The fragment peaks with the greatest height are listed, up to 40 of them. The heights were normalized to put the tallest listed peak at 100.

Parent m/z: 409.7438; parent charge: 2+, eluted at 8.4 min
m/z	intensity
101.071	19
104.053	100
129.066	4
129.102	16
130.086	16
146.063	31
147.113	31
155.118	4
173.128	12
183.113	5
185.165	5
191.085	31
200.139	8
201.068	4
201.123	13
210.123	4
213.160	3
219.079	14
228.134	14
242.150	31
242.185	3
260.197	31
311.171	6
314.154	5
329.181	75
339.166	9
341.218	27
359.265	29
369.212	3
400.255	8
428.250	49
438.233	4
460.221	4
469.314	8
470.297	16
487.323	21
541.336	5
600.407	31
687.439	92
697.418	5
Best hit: MSLQVIK
Reliability: firm, 99%
Monoisotopic mass: 817.4732 Da
Precursor error: -0.1 ppm
Intensity explained: 90%
Bond coverage: 6 of 6
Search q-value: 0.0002
Order not fixed by the main ion series: none
Fragment assignments: imm Q (101.07); imm M (104.05); y1-H2O (129.10); y1-NH3 (130.09); y1 (147.11); SL-CO internal (173.13); SL-H2O internal (183.11); VI-CO internal (185.17); a2 (191.09); QV-CO internal (200.14); b2-H2O (201.07); SL internal (201.12); VI internal (213.16); b2 (219.08); QV internal (228.13); LQ internal (242.15); y2-H2O (242.19); y2 (260.20); SLQ-H2O internal (311.17); b3-H2O (314.15); SLQ internal (329.18); LQV internal (341.22); y3 (359.27); SLQV internal (428.25); b4 (460.22); y4-H2O (469.31); y4-NH3 (470.30); y4 (487.32); y5 (600.41); y6 (687.44)

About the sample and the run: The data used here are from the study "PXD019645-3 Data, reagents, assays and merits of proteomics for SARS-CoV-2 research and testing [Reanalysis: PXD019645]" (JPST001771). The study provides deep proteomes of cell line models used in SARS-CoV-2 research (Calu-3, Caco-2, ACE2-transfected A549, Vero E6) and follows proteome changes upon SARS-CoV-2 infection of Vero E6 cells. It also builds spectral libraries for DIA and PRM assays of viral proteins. Experimental condition: material: cells. enzyme=trypsin. MS/MS acquired on Orbitrap Fusion Lumos.